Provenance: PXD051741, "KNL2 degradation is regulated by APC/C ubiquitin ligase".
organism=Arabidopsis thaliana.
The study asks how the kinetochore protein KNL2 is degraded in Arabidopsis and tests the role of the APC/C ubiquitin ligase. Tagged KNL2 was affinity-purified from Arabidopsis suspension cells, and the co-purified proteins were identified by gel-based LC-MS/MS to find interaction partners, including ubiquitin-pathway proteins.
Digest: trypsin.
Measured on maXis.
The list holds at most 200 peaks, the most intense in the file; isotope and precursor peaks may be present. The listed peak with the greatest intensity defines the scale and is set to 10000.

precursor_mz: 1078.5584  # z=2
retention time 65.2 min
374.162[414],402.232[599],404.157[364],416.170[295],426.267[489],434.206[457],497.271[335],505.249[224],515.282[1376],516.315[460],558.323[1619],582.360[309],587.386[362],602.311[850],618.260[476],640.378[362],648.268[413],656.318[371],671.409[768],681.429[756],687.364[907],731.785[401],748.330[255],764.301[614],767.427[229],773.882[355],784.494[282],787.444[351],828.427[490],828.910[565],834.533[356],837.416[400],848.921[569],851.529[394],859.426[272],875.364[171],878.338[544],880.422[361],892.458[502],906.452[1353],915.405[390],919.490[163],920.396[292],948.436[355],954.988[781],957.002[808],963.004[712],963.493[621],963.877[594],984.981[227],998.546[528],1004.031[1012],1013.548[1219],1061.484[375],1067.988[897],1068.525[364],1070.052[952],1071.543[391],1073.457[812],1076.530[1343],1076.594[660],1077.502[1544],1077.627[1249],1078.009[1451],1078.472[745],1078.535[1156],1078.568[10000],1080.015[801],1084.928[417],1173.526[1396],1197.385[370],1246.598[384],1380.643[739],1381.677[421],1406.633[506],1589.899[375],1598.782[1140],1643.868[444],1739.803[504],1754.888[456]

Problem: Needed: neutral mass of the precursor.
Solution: It is 2155.102 Da, since (m/z − 1.00728) × 2 gives that value.

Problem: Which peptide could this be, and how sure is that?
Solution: YFHSNDNPVVAGALLGVGIVN, near certain, 99%

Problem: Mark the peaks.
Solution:
402.232  y(4)
558.323  y(6) +GV
671.409  y(7) +L
784.494  y(8) +L
764.301  b(6)
878.338  b(7) +N
1173.526  b(10) +PVV
1598.782  b(15)
828.427  b(16)(2+) +G
1754.888  b(17) +V
906.452  b(18)(2+) +G
963.004  b(19)(2+) +I
1004.031  b(20)-17(2+)
1070.052  precursor-17(2+)

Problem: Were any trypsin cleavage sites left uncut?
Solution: Missed sites: 0.

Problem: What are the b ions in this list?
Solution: b6, b7, b10, b15, b16, b17, b18 and b19.

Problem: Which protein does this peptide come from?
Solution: 26S proteasome non-ATPase regulatory subunit 2 homolog B (RPN1B, Q6XJG8), residues 437 to 457; it is shared, with other genes numbering 2.